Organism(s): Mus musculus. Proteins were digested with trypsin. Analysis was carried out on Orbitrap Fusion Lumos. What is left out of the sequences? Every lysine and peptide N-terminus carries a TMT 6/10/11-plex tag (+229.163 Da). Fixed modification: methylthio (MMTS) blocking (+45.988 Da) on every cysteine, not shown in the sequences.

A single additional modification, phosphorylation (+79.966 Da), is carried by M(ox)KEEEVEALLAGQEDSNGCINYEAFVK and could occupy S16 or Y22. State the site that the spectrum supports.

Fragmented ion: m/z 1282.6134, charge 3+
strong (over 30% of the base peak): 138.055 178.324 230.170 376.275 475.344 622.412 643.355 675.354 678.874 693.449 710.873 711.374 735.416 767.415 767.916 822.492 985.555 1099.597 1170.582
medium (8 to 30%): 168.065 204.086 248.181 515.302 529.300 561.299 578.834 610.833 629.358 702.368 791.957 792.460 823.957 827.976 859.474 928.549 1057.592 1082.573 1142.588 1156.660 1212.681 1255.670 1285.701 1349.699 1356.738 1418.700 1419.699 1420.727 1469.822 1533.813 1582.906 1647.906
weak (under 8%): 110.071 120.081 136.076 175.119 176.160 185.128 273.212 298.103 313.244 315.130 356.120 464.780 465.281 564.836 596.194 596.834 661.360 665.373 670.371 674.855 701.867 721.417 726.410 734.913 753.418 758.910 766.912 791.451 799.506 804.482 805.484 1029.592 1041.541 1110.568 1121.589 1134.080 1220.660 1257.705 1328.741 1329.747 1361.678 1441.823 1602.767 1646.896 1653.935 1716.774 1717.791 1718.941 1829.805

On the basis of y6+ at 985.555, y7+ at 1099.597 and y8+ at 1212.681, the site that fits is S16, not Y22. The modification is located at S16, i.e. M(ox)KEEEVEALLAGQEDS(ph)NGCINYEAFVK.

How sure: secure, 99%
Interpreted peaks: 376.275 = y1+; 711.374 = b8++ M+1; 710.873 = b8++; 230.170 = cleaved tag; 693.449 = y4+; 622.412 = y3+; 767.916 = b9++ M+1; 767.415 = b9++; 475.344 = y2+; 675.354 = b7++; 822.492 = y5+; 1099.597 = y7+; 985.555 = y6+; 1285.701 = b7-CH4SO+; 1469.822 = b9-CH4SO+; 1356.738 = b8-CH4SO+; 1057.592 = b5-CH4SO+; 1420.727 = b8+; 823.957 = b10++; 1582.906 = b10-CH4SO+; 561.299 = b5++; 1156.660 = b6-CH4SO+; 1212.681 = y8+; 928.549 = b4-CH4SO+; 1533.813 = b9+; 1419.699 = y10+ M+1; 1647.906 = b10+ M+1; 1349.699 = b7+; 859.474 = b11++; 610.833 = b6++; 702.368 = b8-H2O++ M+1; 1082.573 = y7-NH3+; 1418.700 = y10+; 1646.896 = b10+; 1121.589 = b5+; 1653.935 = b11-CH4SO+; 799.506 = b3-CH4SO+; 1361.678 = y9+; 315.130 = GQE internal; 701.867 = b8-H2O++; 804.482 = y5-H2O+; 1220.660 = b6+; 120.081 = imm. F; 136.076 = imm. Y; 185.128 = AL internal